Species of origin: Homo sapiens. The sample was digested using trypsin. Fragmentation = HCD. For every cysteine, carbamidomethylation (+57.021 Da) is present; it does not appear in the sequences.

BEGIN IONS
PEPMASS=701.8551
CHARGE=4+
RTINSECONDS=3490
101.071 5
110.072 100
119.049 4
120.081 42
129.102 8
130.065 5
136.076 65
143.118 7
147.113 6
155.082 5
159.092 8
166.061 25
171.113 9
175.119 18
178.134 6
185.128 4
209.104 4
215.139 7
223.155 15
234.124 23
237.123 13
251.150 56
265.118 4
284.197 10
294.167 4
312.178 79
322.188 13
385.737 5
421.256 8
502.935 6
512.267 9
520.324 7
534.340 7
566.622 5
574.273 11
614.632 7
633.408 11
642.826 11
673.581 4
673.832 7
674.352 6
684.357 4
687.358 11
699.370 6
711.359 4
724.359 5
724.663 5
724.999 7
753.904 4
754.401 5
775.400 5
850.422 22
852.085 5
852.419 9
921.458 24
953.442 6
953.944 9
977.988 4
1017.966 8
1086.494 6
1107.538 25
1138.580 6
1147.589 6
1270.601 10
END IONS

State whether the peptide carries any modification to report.
Negative.

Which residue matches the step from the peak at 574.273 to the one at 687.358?
Difference 113.085, in line with leucine or isoleucine (L/I) (residue mass 113.084).

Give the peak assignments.
ion	m/z
y1 +R	175.119
y2 +H	312.178
y4 +FD	574.273
y5 +I	687.358
y6 +Y	850.422
y7 +A	921.458
y8 +W	1107.538
y9 +Y	1270.601
y16++	953.442
y17++ +E	1017.966
y18++ +H	1086.494
y18+++	724.663
y22+++	852.085
y23++++ +H	673.581
b2 +LH	251.150
b3 +A	322.188
b4 +V	421.256
b5 +L	534.340
b6 +V	633.408
b7++ +H	385.737
b14++	699.370
b15+++ +H	512.267
b16+++ +Y	566.622
b18++ +WA	977.988
y2-H2O	294.167
a2	223.155
int. AV-CO	143.118
int. AV	171.113
int. HA	209.104
int. AVL	284.197
Imm-Q	101.071
Imm-H	110.072
Imm-F	120.081
Imm-Y	136.076
Imm-W	159.092
y23++++ isotope	673.832
y18+++ isotope	724.999
y22+++ isotope	852.419
y16++ isotope	953.944

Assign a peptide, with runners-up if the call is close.
LHAVLVHEGQANAGHYWAYIFDHR [almost certain, 99%]